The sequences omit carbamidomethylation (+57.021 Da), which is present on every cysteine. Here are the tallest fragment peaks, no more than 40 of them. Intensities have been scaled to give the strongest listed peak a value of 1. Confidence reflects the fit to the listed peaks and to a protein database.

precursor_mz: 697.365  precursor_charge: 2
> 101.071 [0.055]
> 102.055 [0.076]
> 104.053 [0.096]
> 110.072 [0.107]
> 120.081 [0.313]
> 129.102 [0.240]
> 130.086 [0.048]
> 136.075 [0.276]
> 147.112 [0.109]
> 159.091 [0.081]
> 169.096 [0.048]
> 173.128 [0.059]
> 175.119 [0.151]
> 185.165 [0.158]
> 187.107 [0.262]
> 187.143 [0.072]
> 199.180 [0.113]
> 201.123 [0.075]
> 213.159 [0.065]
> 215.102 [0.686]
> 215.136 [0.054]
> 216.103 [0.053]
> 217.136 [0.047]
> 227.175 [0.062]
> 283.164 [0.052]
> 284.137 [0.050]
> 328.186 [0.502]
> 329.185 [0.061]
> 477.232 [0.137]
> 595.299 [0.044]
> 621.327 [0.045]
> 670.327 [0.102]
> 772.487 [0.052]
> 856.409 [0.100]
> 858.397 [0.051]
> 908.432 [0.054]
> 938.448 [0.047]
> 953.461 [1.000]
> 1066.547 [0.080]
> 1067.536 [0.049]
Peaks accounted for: {"175.119": "y1+ +R", "670.327": "y5+", "856.409": "y6+ +W", "953.461": "y7+ +P", "477.232": "y7++", "1066.547": "y8+ +L", "215.102": "b2+ +DV", "328.186": "b3+ +L", "187.107": "a2+", "185.165": "int VL-CO", "199.180": "int LL-CO", "213.159": "int VL", "227.175": "int LL", "284.137": "int PW", "120.081": "immonium F", "136.075": "immonium Y", "159.091": "immonium W", "216.103": "b2+ iso1"}
Candidate: DVLLPWYNAFR
Reliability: very high
PTMs: none
Elemental formula: C68H96N16O16
Calculated monoisotopic mass: 1392.7190 Da
Bond coverage: 6 of 10
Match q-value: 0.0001
From protein: Isoleucine--tRNA ligase, cytoplasmic (100119155, A0A7M7GD49)
Location: 652-662
Organism: Nasonia vitripennis
Precursor neutral mass: 1392.715 Da
Order not fixed by the main ion series: D1-V2, Y7-F10

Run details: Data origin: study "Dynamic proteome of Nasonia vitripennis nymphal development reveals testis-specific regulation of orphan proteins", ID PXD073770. Organism: Nasonia vitripennis. The digestion used trypsin. Spectrometer: Q Exactive HF.